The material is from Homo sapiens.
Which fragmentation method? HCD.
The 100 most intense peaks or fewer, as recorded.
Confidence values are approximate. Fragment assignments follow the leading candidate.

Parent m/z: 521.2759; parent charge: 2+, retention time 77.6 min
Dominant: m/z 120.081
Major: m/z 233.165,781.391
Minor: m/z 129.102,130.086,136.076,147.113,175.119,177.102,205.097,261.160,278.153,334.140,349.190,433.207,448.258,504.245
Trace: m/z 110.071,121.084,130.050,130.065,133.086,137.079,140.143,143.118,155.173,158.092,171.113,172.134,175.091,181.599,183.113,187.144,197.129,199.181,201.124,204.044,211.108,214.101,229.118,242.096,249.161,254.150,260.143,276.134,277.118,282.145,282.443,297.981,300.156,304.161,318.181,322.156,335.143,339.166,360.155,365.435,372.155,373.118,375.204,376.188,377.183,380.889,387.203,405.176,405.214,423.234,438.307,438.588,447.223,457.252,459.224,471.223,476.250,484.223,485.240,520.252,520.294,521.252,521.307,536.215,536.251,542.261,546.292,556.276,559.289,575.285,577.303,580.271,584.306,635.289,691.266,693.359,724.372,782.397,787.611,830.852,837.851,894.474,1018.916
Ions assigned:
y1: 147.113
y2: 278.153
y3: 349.190
y4: 448.258
y5: 577.303
y6: 724.372
y7: 781.391
y8: 894.474
b2: 261.160
b3: 318.181
b6: 693.359
y1-18: 129.102
y1-17: 130.086
y2-18: 260.143
y5-18: 559.289
a2: 233.165
LG-28 internal: 143.118
LG internal: 171.113
GF-28 internal: 177.102
EV-28 internal: 201.124
GF internal: 205.097
EV-18 internal: 211.108
EV internal: 229.118
FE internal: 277.118
EVA-18 internal: 282.145
EVA internal: 300.156
GFE internal: 334.140
FEV internal: 376.188
GFEV internal: 433.207
LGFE internal: 447.223
F immonium: 120.081
F immonium 13C: 121.084
GFE internal 13C: 335.143
y7 13C: 782.397
Peptide: FLGFEVAMK (99%)
Mods: none; Matched intensity: 80%; Bonds covered: 8 of 8; Species: Homo sapiens; Neutral mass: 1040.537 Da; Stretches of unproven order: none